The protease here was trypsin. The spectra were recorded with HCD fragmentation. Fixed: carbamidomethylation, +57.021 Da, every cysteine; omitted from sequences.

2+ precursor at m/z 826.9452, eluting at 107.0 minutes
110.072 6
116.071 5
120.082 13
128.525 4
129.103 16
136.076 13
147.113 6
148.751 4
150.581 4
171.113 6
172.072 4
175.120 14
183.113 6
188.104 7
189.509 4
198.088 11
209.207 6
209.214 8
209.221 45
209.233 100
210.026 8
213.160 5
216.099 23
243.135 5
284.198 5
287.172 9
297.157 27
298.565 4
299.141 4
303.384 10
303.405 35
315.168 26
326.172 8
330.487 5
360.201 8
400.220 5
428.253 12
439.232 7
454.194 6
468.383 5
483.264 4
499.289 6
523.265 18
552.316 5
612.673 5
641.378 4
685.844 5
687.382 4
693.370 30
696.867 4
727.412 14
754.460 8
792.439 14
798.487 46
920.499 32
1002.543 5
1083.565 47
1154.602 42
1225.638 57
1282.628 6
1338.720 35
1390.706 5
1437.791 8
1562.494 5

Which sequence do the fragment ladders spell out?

The precursor at m/z 826.9452, charge 2+, has a neutral mass of 1651.876 Da.

y-ion series, C-terminus onward, starting at 19.018 (water plus a proton):
y1 175.120: +156.102 = R
y3 360.201: +185.081 = possibly A + N, or G + Q
y4 523.265: +163.064 = Y
y6 693.370: +170.105 = possibly A + V, or G + L/I
y7 792.439: +99.069 = V
y8 920.499: +128.060 = Q
y9 1083.565: +163.066 = Y
y10 1154.602: +71.037 = A
y11 1225.638: +71.036 = A
y12 1338.720: +113.082 = L/I
y13 1437.791: +99.071 = V
Delta mass, final y ion to intact peptide (MH+): 215.09 = possibly N + T, or Q + S

b ions, from the N-terminus, starting at a proton (1.007):
b2 216.099: +215.092 = possibly N + T, or Q + S
b3 315.168: +99.069 = V
b4 428.253: +113.085 = L/I
b5 499.289: +71.036 = A

Putting the steps together: {215.092}VLAAYQV{170.105}Y{185.081}R. This is not a full sequence. Read L as L or I.

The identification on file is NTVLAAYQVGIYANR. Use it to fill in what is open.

NT accounts for the 215.092 gap (calc. 215.091).
GI accounts for the 170.105 gap (calc. 170.106).
AN accounts for the 185.081 gap (calc. 185.080).
The peptide's calculated mass is 1651.868 Da.

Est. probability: 0.99
Assignments:
- 175.12: y1
- 360.20: y3
- 523.27: y4
- 693.37: y6
- 792.44: y7
- 920.50: y8
- 1083.57: y9
- 1154.60: y10
- 1225.64: y11
- 1338.72: y12
- 1437.79: y13
- 216.10: b2
- 315.17: b3
- 428.25: b4
- 499.29: b5
- 198.09: b2-H2O
- 297.16: b3-H2O
- 552.32: b6-H2O
- 188.10: a2
- 287.17: a3
- 171.11: int GI
- 213.16: int VL
- 284.20: int VLA
- 136.08: imm Y